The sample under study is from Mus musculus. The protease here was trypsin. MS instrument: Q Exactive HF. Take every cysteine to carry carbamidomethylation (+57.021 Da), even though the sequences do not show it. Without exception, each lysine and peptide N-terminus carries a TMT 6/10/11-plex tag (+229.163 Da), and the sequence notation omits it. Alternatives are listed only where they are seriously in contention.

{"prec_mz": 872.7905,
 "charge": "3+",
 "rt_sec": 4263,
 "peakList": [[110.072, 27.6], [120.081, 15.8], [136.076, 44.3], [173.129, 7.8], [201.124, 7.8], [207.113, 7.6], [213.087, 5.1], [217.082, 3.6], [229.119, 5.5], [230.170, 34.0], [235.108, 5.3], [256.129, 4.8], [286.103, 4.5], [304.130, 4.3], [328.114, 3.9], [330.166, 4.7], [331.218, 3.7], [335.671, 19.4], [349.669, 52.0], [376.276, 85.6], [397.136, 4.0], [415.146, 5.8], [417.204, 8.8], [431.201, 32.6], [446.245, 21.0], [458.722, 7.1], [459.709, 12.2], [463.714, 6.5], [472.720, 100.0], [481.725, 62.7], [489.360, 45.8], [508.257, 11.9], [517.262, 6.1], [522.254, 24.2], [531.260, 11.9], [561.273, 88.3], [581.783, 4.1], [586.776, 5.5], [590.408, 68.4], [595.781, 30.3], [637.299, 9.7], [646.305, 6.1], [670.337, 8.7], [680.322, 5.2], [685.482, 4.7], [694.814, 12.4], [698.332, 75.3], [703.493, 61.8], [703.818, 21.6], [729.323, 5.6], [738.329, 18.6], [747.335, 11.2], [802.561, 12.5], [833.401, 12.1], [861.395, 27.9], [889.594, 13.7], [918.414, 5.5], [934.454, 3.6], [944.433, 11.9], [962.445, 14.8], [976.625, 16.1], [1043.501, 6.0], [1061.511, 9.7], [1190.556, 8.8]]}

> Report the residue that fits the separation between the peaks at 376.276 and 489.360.
The match is leucine or isoleucine (L/I): gap 113.084, residue mass 113.084.

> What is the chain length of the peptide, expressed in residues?
A total of 19 residues.

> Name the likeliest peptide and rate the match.
TDDHYTVETDSFSSVLTIK
Assignment confidence: 0.99
Competing matches: n/a

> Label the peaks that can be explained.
[(376.276, "y1"), (489.360, "y2"), (590.408, "y3"), (703.493, "y4"), (802.561, "y5"), (889.594, "y6"), (976.625, "y7"), (331.218, "b1"), (446.245, "b2"), (561.273, "b3"), (698.332, "b4"), (349.669, "b4^2"), (861.395, "b5"), (431.201, "b5^2"), (962.445, "b6"), (481.725, "b6^2"), (1061.511, "b7"), (531.260, "b7^2"), (1190.556, "b8"), (595.781, "b8^2"), (646.305, "b9^2"), (703.818, "b10^2"), (747.335, "b11^2"), (685.482, "y4-18"), (680.322, "b4-18"), (944.433, "b6-18"), (472.720, "b6-18^2"), (1043.501, "b7-18"), (522.254, "b7-18^2"), (586.776, "b8-18^2"), (637.299, "b9-18^2"), (694.814, "b10-18^2"), (738.329, "b11-18^2"), (670.337, "a4"), (833.401, "a5"), (934.454, "a6"), (173.129, "TV-28 internal"), (201.124, "TV internal"), (207.113, "SF-28 internal"), (217.082, "TD internal"), (229.119, "VE internal"), (235.108, "SF internal"), (330.166, "TVE internal"), (110.072, "imm H"), (120.081, "imm F"), (136.076, "imm Y"), (230.170, "cleaved tag")]

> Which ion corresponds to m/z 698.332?
The peak at m/z 698.332 is assigned to b4, which represents the first 4 residues (TDDH), charge 1+.

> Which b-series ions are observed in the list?
b1, b2, b3, b4, b5, b6, b7, b8, b9, b10 and b11.

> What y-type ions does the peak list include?
y1, y2, y3, y4, y5, y6 and y7.

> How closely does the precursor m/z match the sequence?
m/z (calc) = 872.7864; error = +4.8 ppm.